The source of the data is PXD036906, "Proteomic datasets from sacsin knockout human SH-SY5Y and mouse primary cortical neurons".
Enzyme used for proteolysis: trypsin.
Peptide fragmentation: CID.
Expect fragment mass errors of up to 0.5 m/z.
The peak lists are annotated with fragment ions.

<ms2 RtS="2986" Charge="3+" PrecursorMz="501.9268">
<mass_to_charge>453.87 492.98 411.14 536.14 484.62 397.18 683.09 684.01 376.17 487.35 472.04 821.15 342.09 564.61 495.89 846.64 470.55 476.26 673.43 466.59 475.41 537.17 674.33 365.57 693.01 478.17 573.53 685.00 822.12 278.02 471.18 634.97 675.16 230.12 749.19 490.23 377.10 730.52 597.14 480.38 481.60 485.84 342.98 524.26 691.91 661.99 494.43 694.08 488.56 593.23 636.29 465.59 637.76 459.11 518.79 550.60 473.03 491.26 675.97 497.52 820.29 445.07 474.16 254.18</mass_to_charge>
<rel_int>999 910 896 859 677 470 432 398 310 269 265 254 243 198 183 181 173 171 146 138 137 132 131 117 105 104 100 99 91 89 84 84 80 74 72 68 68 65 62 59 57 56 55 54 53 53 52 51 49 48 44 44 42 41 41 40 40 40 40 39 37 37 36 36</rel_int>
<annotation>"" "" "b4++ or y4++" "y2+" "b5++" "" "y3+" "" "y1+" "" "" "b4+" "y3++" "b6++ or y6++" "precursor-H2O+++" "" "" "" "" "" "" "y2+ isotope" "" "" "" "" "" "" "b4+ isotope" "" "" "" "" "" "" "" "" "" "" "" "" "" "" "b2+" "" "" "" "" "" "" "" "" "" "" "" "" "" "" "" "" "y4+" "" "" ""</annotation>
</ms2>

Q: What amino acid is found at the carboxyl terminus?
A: Lysine, K.

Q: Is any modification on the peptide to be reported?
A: Yes; a TMT 6/10/11-plex tag on the N-terminus, carbamidomethylation on C3, carbamidomethylation on C6 and a TMT 6/10/11-plex tag on K7.

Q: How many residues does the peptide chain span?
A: The peptide is 7 residues long.

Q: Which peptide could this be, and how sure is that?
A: (tmt)-FFC(cam)HFC(cam)K(tmt)
Conf.: confident, 99%